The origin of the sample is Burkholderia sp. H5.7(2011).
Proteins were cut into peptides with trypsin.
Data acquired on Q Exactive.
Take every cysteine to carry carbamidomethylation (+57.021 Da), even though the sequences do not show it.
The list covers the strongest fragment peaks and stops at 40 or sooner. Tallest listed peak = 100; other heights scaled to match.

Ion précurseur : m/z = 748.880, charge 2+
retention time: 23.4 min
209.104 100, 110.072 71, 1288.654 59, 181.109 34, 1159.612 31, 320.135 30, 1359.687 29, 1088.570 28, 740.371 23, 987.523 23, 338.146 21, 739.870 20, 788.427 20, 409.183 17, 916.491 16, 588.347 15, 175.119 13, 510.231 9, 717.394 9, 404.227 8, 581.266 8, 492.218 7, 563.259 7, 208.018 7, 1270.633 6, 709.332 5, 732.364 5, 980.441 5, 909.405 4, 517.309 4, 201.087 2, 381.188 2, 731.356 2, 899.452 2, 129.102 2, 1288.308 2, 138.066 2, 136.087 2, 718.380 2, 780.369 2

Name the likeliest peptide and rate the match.
HAEATAQAEAITQR
Confidence: confident, 99%

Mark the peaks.
110.07 is imm(H) | 175.12 is y1+ | 181.11 is a2+ | 201.09 is internal AE | 209.10 is b2+ | 320.14 is b3-H2O+ | 338.15 is b3+ | 381.19 is a4+ | 404.23 is y3+ | 409.18 is b4+ | 492.22 is b5-H2O+ | 510.23 is b5+ | 517.31 is y4+ | 563.26 is b6-H2O+ | 581.27 is b6+ | 588.35 is y5+ | 709.33 is b7+ | 717.39 is y6+ | 739.87 is precursor-H2O++ | 740.37 is precursor-NH3++ | 780.37 is b8+ | 788.43 is y7+ | 899.45 is y8-NH3+ | 909.41 is b9+ | 916.49 is y8+ | 980.44 is b10+ | 987.52 is y9+ | 1088.57 is y10+ | 1159.61 is y11+ | 1270.63 is y12-H2O+ | 1288.65 is y12+ | 1359.69 is y13+